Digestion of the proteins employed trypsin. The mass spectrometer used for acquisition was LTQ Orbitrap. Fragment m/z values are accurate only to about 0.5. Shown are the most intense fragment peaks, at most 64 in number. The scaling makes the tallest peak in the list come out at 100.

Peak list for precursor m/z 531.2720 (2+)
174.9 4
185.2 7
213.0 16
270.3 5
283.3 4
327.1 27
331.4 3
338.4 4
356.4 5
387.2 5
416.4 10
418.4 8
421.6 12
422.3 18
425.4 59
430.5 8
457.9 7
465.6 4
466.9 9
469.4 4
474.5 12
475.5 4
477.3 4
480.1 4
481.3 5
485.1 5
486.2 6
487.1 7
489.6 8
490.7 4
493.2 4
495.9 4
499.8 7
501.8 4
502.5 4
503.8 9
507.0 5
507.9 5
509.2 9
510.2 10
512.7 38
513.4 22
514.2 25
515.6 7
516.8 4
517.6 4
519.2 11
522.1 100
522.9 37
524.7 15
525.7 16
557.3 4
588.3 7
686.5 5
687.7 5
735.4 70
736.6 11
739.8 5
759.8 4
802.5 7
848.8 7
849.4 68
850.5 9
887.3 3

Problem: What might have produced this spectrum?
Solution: VLNPDNAYR
Reliability: 0.95

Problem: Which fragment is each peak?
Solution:
* 174.9 = y1
* 213.0 = b2
* 327.1 = b3
* 425.4 = y7 2+
* 522.1 = precursor-H2O 2+
* 735.4 = y6
* 736.6 = y6 isotope
* 849.4 = y7
* 850.5 = y7 isotope
* 887.3 = b8

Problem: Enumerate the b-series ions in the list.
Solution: b2, b3 and b8.

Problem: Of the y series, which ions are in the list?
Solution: y1, y6 and y7.

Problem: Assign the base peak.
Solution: The identity of the m/z 522.1 peak is precursor-H2O 2+: the whole peptide after loss of water.

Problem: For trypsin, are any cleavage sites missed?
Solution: The peptide contains none.